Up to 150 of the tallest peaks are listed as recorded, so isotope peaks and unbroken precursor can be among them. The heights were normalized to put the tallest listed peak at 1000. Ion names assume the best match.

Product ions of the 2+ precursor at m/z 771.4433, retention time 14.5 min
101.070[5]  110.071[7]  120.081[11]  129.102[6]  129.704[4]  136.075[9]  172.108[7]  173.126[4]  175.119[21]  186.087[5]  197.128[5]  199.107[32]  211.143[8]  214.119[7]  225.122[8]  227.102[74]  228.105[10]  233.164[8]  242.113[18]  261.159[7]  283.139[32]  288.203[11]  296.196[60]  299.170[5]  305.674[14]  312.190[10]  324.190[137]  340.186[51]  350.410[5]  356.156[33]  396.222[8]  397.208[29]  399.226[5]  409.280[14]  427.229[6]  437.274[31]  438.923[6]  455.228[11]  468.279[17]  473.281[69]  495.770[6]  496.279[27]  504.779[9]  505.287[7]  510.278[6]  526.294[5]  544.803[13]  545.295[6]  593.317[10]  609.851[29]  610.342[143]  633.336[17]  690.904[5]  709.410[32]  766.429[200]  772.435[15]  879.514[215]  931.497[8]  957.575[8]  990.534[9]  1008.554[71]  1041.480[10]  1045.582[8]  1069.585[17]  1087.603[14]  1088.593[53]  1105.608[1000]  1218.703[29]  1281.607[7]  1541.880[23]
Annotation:
175.119,y1 +R
288.203,y2 +L
473.281,y4 +GQ
610.342,y5 +H
709.410,y6 +V
766.429,y7 +G
879.514,y8 +L
1008.554,y9 +E
504.779,y9++
1105.608,y10 +P
1218.703,y11 +L
609.851,y11++
225.122,b2 +[Gln->pyro-Glu]-QL
324.190,b3 +V
437.274,b4 +L
593.317,y5-NH3
1087.603,y10-H2O
526.294,b10-H2O++
197.128,a2
296.196,a3
409.280,a4
1541.880,p
186.087,int GQ
199.107,int PE-CO
211.143,int LP
227.102,int PE
299.170,int GQL
340.186,int LPE
397.208,int PELG
399.226,int ELGV
496.279,int PELGV
633.336,int PELGVH
101.070,Q immonium
110.071,H immonium
228.105,int PE iso1
Call: [Gln->pyro-Glu]-QLVLPELGVHGQLR, probability 99%
PTMs: cyclisation to pyroglutamate on the N-terminus
Precursor error: -0.3 ppm
Cleavages seen: 11 of 13
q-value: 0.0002
Neutral mass: 1540.872 Da
Residues the ladder does not order: Q1-L2, G11-Q12

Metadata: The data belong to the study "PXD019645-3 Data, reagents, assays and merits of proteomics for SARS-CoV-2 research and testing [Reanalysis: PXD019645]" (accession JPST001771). Conditions of this sample: material: cells. Digestion enzyme: trypsin. Tandem mass spectra were obtained on Orbitrap Fusion Lumos.